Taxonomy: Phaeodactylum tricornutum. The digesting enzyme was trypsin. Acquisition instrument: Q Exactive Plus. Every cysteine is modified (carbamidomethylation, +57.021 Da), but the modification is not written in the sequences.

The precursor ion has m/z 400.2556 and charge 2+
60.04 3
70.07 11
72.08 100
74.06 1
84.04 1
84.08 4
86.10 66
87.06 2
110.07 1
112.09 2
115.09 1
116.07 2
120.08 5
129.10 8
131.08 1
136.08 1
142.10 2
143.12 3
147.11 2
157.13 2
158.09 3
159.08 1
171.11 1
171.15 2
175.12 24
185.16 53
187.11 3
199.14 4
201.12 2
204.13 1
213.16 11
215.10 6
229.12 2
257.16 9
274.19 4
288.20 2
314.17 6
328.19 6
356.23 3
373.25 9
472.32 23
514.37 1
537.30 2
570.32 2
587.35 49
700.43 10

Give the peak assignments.
* 72.08 = imm V
* 86.10 = imm L/I
* 185.16 = a2
* 587.35 = y5
* 175.12 = y1
* 472.32 = y4
* 213.16 = b2
* 700.43 = y6
* 373.25 = y3
* 257.16 = y2-NH3
* 314.17 = internal-DVV
* 215.10 = internal-DV
* 328.19 = b3
* 274.19 = y2
* 199.14 = internal-VV
* 187.11 = internal-DV-CO
* 356.23 = y3-NH3
* 158.09 = y1-NH3
* 229.12 = internal-LD
* 171.15 = internal-VV-CO
* 201.12 = internal-LD-CO
* 570.32 = y5-NH3
* 112.09 = imm R-NH3

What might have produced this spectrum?
VLDVVVR
P(correct): 99%

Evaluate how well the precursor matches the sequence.
Against the calculated m/z of 400.2554, the error is +0.4 ppm.

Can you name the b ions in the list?
b2 and b3.